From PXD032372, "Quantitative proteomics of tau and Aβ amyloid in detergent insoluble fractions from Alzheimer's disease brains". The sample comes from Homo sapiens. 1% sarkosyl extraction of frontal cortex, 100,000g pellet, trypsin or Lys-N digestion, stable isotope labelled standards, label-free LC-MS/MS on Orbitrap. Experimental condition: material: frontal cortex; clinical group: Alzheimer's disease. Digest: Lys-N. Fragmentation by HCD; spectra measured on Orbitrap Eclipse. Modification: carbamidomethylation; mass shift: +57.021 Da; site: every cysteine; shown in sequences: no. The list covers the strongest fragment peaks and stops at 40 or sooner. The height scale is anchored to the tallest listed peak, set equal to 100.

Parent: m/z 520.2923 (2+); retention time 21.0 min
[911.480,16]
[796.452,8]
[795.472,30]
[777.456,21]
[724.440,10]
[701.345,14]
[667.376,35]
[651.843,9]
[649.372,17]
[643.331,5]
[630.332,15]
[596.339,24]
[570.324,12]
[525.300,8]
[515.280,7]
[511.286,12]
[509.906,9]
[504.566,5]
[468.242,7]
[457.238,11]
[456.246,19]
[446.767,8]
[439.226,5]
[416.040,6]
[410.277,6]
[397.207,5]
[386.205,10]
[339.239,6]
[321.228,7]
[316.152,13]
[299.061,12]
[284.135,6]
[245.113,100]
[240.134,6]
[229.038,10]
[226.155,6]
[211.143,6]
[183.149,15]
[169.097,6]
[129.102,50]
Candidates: {"KPIADAKAPE": "99%"}
Modified residues: none | Formula: C46H78N12O15 | Calculated mass: 1038.5710 Da | Mass error: -0.9 ppm | Matched intensity: 62% | Organism: Homo sapiens | Measured neutral mass: 1038.570 Da | Order taken from the database: none
Matched peaks:
* 169.10 = AP internal
* 183.15 = PI-28 internal
* 211.14 = PI internal
* 226.16 = b2
* 245.11 = y2
* 316.15 = y3
* 321.23 = b3-18
* 339.24 = b3
* 386.21 = ADAK internal
* 397.21 = PIAD internal
* 410.28 = b4
* 446.77 = b9^2
* 456.25 = y9^2
* 468.24 = PIADA internal
* 511.29 = parent-18^2
* 515.28 = y5
* 525.30 = b5
* 596.34 = b6
* 701.35 = y7
* 724.44 = b7
* 777.46 = b8-18
* 795.47 = b8
* 911.48 = y9